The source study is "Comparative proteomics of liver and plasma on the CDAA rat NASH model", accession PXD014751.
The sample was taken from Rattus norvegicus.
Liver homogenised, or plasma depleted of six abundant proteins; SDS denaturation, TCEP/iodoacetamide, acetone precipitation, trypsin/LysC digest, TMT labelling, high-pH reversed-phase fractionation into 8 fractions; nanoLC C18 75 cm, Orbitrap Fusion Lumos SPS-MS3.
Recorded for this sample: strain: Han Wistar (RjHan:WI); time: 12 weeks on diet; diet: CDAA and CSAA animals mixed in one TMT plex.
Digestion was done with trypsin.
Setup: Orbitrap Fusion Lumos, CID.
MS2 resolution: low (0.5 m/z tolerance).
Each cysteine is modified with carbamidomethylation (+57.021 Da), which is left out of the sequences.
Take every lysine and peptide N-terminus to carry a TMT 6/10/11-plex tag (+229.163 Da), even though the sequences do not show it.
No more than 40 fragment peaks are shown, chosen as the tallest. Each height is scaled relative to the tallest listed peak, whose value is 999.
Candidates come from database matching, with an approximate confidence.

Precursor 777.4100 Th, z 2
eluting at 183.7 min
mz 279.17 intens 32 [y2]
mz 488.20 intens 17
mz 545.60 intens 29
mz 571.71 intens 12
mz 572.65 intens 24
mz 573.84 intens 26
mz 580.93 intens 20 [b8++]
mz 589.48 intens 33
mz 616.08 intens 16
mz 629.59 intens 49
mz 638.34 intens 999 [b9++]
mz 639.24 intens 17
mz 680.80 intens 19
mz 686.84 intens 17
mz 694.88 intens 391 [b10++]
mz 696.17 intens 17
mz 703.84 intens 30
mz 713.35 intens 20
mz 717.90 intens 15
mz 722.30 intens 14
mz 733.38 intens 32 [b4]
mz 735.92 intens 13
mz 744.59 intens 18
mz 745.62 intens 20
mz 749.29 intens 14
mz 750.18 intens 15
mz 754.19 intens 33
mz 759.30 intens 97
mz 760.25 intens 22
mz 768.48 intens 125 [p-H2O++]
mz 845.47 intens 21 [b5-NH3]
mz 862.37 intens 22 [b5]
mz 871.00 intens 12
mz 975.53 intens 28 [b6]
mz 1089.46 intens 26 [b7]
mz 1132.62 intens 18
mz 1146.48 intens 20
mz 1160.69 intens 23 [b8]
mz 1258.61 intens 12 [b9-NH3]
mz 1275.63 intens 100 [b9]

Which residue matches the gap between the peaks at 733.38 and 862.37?
With a residue mass of 129.04, glutamate (E) matches the gap of 128.99.

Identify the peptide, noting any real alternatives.
1) ARFEELNADLF: 99%

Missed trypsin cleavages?
The sequence shows 1: after R2.

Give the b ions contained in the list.
b4, b5, b6, b7, b8, b9 and b10.

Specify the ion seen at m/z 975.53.
The ion b6 gives the peak at m/z 975.53; it corresponds to the first 6 residues (ARFEEL), charge 1+.

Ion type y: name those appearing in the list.
y2.